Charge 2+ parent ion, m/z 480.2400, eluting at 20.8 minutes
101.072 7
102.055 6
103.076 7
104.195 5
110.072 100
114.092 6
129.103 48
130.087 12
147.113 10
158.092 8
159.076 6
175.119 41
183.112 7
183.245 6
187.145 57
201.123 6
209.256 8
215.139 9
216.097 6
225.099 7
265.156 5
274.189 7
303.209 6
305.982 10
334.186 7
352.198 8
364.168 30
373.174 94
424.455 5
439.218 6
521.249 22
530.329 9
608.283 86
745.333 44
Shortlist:
1. TLHSC[Carbamidomethyl]SVR: confident, 99%
Modified residues: carbamidomethylation on C5
Precursor mass error: -0.0 ppm
Bond coverage: 5 of 7
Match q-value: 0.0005
From protein: Coatomer subunit beta (COPB1, P53618)
Taxon: Homo sapiens
Peak assignments:
y1	175.119
y2	274.189
y4	521.249
y5	608.283
y6(2+)	373.174
b2	215.139
b3	352.198
y1-17	158.092
y6-18(2+)	364.168
b3-18	334.186
a2	187.145
internal HS	225.099
Imm-H	110.072

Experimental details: The sample derives from Homo sapiens. Enzyme: trypsin. The data come from Q Exactive HF.